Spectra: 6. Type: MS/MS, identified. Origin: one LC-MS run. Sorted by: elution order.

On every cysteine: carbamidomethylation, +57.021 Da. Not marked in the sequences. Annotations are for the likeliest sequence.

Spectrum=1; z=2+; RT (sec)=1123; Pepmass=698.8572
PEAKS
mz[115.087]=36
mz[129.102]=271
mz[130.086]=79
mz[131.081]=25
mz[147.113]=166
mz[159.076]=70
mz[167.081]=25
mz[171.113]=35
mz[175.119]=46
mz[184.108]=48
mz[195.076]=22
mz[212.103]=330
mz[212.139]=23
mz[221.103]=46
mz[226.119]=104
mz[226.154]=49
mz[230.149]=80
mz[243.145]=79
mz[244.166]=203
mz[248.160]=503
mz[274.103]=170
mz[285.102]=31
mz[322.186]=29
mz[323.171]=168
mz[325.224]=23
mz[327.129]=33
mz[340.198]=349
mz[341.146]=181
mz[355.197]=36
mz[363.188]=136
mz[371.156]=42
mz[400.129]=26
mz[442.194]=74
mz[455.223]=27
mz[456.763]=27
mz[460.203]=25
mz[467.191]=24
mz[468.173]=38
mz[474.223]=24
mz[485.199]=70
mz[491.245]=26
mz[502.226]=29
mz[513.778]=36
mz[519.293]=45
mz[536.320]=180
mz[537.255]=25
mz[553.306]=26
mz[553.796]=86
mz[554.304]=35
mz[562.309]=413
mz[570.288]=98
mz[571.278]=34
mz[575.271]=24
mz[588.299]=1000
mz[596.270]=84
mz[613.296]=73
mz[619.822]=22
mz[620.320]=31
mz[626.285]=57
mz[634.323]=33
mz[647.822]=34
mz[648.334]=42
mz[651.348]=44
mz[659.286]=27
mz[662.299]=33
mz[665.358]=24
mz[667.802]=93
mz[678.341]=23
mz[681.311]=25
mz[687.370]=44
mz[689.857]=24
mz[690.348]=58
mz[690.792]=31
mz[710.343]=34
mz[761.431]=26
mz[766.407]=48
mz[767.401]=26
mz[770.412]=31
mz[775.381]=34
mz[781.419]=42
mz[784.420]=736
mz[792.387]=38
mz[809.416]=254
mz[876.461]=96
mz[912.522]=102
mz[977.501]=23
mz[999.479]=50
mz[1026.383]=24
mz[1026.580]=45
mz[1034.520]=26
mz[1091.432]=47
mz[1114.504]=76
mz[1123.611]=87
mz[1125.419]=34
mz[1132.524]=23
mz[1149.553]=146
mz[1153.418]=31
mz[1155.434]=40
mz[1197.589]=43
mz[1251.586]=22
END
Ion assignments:
y1-H2O: 129.102
y1-NH3: 130.086
a2: 131.081
y1: 147.113
b2: 159.076
internal-PN-CO: 184.108
internal-PN: 212.103
internal-PQ: 226.119
internal-KP: 226.154
y2-H2O: 230.149
internal-NK: 243.145
y2: 248.160
b3: 274.103
internal-KPV: 325.224
internal-DPN: 327.129
internal-PNK: 340.198
internal-PQD: 341.146
y3: 363.188
b4: 371.156
internal-PQDT: 442.194
internal-DPNK: 455.223
y8(2+): 456.763
b5-H2O: 467.191
b5-NH3: 468.173
y4-NH3: 474.223
b5: 485.199
y4: 491.245
y9(2+): 513.778
internal-PNKPV: 536.320
y10-H2O(2+): 553.306
y10-NH3(2+): 553.796
y10(2+): 562.309
y5-H2O: 570.288
y5: 588.299
b6-NH3: 596.270
b6: 613.296
y11(2+): 619.822
y11(2+) iso1: 620.320
y12(2+): 648.334
y6: 687.370
precursor-H2O(2+): 689.857
precursor-NH3(2+): 690.348
b7: 710.343
y7-H2O: 766.407
y7-NH3: 767.401
a8: 781.419
y7: 784.420
b8-NH3: 792.387
b8: 809.416
y8: 912.522
b10: 1034.520
y10: 1123.611
b11-NH3: 1132.524
b11: 1149.553
Top hit: TGDPNKPVPQDTK - almost certain, 99%
Likely also present: M[+15.9949]HDSHLSSDEPK (2+), giving y2 244.166, b2 285.102, b3 400.129, y5 575.271, y6 662.299, y7 775.381, y9 999.479, y10 1114.504, b10 1155.434

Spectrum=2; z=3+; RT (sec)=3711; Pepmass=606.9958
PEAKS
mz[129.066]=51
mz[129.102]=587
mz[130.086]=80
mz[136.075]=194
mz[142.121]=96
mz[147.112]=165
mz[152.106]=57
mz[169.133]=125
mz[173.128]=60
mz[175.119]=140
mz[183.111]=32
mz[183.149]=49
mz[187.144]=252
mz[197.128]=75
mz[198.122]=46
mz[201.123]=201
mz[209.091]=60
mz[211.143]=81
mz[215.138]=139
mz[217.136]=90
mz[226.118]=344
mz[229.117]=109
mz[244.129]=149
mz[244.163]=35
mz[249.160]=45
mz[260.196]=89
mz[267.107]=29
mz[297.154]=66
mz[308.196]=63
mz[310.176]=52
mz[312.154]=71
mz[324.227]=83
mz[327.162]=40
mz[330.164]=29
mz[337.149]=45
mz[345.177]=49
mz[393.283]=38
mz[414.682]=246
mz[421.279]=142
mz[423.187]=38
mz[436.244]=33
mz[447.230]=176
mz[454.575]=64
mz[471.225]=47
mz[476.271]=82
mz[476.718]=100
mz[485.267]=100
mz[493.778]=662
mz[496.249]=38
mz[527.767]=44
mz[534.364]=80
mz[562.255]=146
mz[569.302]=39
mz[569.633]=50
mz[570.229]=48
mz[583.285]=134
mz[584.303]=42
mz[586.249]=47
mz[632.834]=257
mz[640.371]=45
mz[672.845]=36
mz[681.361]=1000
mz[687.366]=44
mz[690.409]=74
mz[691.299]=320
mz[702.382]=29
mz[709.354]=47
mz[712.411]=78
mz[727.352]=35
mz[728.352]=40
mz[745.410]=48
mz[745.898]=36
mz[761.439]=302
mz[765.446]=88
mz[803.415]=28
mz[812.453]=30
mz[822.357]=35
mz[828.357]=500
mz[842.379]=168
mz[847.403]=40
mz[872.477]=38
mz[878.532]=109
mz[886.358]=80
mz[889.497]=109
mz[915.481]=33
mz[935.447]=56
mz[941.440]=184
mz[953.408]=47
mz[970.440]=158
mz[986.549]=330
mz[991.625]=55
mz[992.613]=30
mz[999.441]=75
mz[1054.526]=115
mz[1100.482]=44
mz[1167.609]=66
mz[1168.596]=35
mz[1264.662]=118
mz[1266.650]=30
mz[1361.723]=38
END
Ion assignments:
y1: 175.119
a2: 187.144
b2-H2O: 197.128
b2: 215.138
internal-PPL: 308.196
b3-H2O: 312.154
internal-PLL: 324.227
b3: 330.164
y6-H2O(2+): 337.149
internal-TDK: 345.177
y7(2+): 414.682
internal-PPLL: 421.279
y4: 447.230
y8(2+): 471.225
y9(2+): 527.767
internal-PPLLI: 534.364
y5: 562.255
y15(3+): 569.302
y15(3+) iso1: 569.633
y10(2+): 584.303
y11(2+): 632.834
y12-NH3(2+): 672.845
y12(2+): 681.361
y6: 691.299
y13(2+): 745.410
b7: 765.446
y7: 828.357
b8: 878.532
y8: 941.440
b9: 991.625
y9: 1054.526
y10: 1167.609
y11: 1264.662
y12: 1361.723
Top hit: LTDKPPLLIHEDNSAR - almost certain, 99%
Likely also present: VEPQATISEIK (2+), giving y1 147.112, b2 229.117, y2 260.196, y4 476.271, y7 761.439, y8 889.497, y9 986.549

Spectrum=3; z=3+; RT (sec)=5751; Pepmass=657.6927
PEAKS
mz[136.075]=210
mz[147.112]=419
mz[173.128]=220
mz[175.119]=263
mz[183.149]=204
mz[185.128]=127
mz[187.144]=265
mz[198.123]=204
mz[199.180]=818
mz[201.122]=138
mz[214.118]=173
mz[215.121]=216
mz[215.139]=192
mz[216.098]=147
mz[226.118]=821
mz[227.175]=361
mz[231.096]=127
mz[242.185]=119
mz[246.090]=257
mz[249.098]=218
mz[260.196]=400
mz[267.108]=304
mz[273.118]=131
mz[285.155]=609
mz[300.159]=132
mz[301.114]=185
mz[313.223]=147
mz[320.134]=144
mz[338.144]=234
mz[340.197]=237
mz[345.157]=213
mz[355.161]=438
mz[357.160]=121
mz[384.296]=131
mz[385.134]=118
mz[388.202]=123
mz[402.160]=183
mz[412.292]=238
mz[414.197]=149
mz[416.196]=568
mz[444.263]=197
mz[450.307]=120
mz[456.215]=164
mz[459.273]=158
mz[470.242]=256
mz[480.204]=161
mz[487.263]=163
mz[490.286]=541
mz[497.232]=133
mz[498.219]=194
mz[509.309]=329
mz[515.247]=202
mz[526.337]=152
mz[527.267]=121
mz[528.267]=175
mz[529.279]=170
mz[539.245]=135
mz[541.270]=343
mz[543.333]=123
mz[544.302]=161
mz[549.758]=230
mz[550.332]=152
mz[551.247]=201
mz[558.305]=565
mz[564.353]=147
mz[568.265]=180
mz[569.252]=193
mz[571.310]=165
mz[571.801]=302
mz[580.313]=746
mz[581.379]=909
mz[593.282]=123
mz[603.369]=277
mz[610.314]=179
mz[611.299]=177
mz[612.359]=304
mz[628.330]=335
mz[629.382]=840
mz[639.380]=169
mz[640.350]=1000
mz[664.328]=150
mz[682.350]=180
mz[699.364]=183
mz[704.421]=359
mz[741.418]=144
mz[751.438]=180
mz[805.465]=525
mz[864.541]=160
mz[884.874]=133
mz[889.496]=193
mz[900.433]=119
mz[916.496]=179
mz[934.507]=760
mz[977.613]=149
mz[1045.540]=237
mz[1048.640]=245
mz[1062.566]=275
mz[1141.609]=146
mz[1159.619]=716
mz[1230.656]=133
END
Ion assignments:
y1: 147.112
a2: 199.180
b2: 227.175
y2-H2O: 242.185
y2: 260.196
internal-TNG: 273.118
internal-NGE: 301.114
internal-PQE: 355.161
internal-TNGE: 402.160
internal-NGEL: 414.197
y4: 490.286
y10-H2O(2+): 571.310
y10-NH3(2+): 571.801
y10(2+): 580.313
y5: 603.369
b6-H2O: 610.314
b6-NH3: 611.299
b6: 628.330
y6: 704.421
b7: 741.418
y7: 805.465
y8-H2O: 916.496
y8: 934.507
y9-NH3: 1045.540
y9: 1062.566
y10-H2O: 1141.609
y10: 1159.619
y11: 1230.656
Top hit: IITNGELAPQETTITEIK - almost certain, 99%

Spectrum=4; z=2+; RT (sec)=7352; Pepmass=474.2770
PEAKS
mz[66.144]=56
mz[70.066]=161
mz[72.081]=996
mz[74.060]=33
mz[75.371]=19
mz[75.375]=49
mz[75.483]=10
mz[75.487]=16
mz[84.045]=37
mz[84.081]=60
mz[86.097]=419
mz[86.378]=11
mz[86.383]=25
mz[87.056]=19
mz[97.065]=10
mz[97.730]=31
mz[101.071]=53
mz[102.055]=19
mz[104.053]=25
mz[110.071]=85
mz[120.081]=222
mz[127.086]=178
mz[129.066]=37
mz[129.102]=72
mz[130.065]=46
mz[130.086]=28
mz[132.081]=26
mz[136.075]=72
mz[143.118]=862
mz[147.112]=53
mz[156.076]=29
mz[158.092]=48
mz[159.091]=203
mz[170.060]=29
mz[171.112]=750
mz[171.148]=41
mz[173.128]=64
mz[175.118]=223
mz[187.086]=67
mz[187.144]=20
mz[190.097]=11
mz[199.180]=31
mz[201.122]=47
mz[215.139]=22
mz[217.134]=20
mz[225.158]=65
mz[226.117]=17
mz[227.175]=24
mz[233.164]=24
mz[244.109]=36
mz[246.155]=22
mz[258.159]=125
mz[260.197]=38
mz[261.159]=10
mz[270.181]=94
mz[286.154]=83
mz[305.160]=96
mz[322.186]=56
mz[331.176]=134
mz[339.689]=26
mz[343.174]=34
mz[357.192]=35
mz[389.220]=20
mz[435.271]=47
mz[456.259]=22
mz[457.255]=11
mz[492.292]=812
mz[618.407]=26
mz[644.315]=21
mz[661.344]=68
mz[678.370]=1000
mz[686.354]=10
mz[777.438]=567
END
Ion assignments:
Imm-V: 72.081
Imm-L/I: 86.097
Imm-F: 120.081
a2: 143.118
y1-NH3: 158.092
Imm-W: 159.091
b2: 171.112
y1: 175.118
internal-LF-CO: 233.164
internal-WG: 244.109
internal-VW-CO: 258.159
internal-LF: 261.159
b3: 270.181
internal-VW: 286.154
y2-NH3: 305.160
y2: 322.186
y5-NH3(2+): 331.176
y5(2+): 339.689
internal-VWG: 343.174
internal-WGL: 357.192
y6(2+): 389.220
y3: 435.271
b4: 456.259
y4: 492.292
y5-NH3: 661.344
y5: 678.370
y6: 777.438
Top hit: AVVWGLFR - almost certain, 99%

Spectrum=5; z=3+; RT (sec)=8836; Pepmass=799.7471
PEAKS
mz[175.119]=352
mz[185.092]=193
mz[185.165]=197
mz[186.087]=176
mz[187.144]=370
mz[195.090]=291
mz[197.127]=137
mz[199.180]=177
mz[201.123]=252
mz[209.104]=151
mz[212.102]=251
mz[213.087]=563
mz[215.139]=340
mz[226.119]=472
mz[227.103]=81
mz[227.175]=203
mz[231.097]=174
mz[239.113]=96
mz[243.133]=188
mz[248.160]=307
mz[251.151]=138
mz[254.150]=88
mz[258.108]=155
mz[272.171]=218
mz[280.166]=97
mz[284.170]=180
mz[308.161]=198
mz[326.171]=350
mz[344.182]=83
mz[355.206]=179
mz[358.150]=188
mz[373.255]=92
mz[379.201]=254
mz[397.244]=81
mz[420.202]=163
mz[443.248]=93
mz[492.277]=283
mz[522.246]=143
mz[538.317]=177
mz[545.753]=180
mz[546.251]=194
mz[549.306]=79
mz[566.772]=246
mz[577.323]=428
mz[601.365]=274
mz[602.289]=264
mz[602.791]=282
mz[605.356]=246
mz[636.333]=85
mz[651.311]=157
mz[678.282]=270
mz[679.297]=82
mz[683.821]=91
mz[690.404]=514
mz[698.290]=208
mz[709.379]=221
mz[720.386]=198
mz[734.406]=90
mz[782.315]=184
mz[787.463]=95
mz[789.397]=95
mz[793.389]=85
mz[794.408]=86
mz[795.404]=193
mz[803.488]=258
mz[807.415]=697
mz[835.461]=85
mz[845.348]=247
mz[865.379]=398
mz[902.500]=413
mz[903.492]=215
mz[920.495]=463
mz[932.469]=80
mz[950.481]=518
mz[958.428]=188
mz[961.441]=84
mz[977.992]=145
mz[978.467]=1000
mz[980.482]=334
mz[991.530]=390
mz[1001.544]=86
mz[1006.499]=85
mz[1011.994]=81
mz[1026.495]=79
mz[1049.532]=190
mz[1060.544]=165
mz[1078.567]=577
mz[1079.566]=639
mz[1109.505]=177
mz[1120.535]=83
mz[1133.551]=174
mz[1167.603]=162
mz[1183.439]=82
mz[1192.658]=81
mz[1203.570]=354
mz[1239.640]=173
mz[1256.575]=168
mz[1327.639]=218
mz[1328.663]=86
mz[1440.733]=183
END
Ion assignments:
b2-H2O: 213.087
b2: 231.097
y2: 248.160
b3-H2O: 326.171
b3: 344.182
y3: 379.201
b4: 443.248
y4: 492.277
y6: 734.406
y13(2+): 789.397
y7: 835.461
y8-H2O: 932.469
y8: 950.481
y16(2+): 977.992
b10-H2O: 1167.603
y11: 1327.639
y12: 1440.733
Top hit: ETLVYLTHLDYVDTEIIMTK - almost certain, 99%

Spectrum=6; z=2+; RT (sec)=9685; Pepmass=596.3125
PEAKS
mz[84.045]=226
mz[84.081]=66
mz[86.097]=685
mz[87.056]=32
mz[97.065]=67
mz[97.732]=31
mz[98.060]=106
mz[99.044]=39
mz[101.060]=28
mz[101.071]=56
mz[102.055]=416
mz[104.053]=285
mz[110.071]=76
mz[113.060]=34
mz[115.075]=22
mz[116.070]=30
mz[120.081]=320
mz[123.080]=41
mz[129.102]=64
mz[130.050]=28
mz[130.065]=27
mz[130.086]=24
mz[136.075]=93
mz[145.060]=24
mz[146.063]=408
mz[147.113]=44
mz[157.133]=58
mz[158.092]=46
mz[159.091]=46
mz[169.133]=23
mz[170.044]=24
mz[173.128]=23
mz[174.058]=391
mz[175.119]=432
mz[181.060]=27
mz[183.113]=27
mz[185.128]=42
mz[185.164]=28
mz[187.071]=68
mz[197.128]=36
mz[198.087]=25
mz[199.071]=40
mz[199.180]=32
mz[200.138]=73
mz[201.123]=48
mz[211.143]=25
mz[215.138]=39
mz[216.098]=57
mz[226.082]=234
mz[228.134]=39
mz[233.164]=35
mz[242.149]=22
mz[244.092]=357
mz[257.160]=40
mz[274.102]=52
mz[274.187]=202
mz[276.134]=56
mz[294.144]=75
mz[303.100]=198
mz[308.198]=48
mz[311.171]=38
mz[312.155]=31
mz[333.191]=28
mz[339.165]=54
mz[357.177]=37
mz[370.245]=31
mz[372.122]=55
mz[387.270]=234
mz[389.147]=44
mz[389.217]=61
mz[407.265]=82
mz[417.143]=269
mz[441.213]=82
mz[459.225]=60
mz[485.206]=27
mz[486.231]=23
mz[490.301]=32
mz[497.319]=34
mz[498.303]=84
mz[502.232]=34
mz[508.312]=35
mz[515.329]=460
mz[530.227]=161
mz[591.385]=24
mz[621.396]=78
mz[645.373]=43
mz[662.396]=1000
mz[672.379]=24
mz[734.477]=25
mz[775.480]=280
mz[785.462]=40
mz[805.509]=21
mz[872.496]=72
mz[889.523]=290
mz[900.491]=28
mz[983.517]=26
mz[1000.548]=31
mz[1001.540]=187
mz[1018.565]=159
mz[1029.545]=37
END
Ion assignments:
Imm-E-H2O: 84.045
Imm-L/I: 86.097
Imm-N: 87.056
Imm-Q: 101.071
Imm-E: 102.055
Imm-M: 104.053
Imm-F: 120.081
a1: 146.063
y1-NH3: 158.092
b1: 174.058
y1: 175.119
internal-NL-CO: 200.138
internal-EN-CO: 216.098
internal-EN-H2O: 226.082
internal-NL: 228.134
internal-QL: 242.149
internal-EN: 244.092
y2-NH3: 257.160
y2: 274.187
internal-FQ: 276.134
b2: 303.100
internal-ENL-H2O: 339.165
internal-ENL: 357.177
y3-NH3: 370.245
y3: 387.270
a3: 389.147
internal-LFQ: 389.217
b3: 417.143
y4-H2O: 497.319
y4-NH3: 498.303
a4: 502.232
y4: 515.329
b4: 530.227
y5-NH3: 645.373
y5: 662.396
y6: 775.480
y7-NH3: 872.496
y7: 889.523
y8-H2O: 1000.548
y8-NH3: 1001.540
y8: 1018.565
Top hit: [+42.0106]-MENLFQLVR - almost certain, 99%

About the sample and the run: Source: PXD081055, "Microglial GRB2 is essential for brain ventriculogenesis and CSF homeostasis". Sample source (organism): Mus musculus. The study asks how loss of the adaptor protein GRB2 in microglia affects brain development and cerebrospinal fluid homeostasis. Whole brains from control (Grb2 fl/fl) mice and hydrocephalic mice with microglia-specific Grb2 deletion (Cx3cr1-Cre Grb2 fl/fl) were compared by label-free proteomics. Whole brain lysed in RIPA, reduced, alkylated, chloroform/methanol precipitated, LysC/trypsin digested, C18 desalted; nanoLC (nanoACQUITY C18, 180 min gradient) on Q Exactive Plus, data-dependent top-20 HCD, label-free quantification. The sample: material: whole brain; genotype: microglia-specific Grb2 knockout (Cx3cr1-Cre Grb2 fl/fl); health: hydrocephalus. Proteolysis was carried out with trypsin. Tandem mass spectra were obtained on Q Exactive Plus by means of HCD fragmentation.